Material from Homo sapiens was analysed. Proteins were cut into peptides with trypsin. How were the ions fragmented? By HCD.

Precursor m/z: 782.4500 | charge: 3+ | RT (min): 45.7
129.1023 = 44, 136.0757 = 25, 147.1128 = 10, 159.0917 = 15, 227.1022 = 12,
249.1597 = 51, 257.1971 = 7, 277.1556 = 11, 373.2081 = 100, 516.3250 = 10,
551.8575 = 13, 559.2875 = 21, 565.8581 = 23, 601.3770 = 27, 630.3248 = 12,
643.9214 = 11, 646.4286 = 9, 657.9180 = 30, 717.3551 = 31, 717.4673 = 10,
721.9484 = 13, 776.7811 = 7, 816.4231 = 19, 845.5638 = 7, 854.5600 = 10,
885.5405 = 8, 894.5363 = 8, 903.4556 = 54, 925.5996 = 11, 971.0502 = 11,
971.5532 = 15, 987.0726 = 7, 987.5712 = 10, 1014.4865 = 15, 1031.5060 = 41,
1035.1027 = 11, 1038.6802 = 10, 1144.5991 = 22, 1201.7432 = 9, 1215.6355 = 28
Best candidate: YIKKLAKWVAIQSVSAWPEK
ID confidence: almost certain
Elemental formula: C113H177N27O27
Bond coverage: 16 of 19
Organism: Homo sapiens
Annotated peaks: 147.1128 [y1 +K] | 373.2081 [y3 +PE] | 559.2875 [y4 +W] | 630.3248 [y5 +A] | 717.3551 [y6 +S] | 816.4231 [y7 +V] | 903.4556 [y8 +S] | 1031.5060 [y9 +Q] | 1144.5991 [y10 +I] | 1215.6355 [y11 +A] | 971.0502 [y17++] | 1035.1027 [y18++ +K] | 277.1556 [b2 +YI] | 646.4286 [b5 +KKL] | 717.4673 [b6 +A] | 845.5638 [b7 +K] | 516.3250 [b8++ +W] | 565.8581 [b9++ +V] | 1201.7432 [b10 +A] | 601.3770 [b10++] | 657.9180 [b11++ +I] | 721.9484 [b12++ +Q] | 987.0726 [b17++] | 129.1023 [y1-H2O] | 1014.4865 [y9-NH3] | 249.1597 [a2] | 776.7811 [parent-NH3+++] | 227.1022 [int. PE] | 257.1971 [int. KK] | 136.0757 [imm. Y] | 159.0917 [imm. W] | 971.5532 [y17++ isotope] | 987.5712 [b17++ isotope]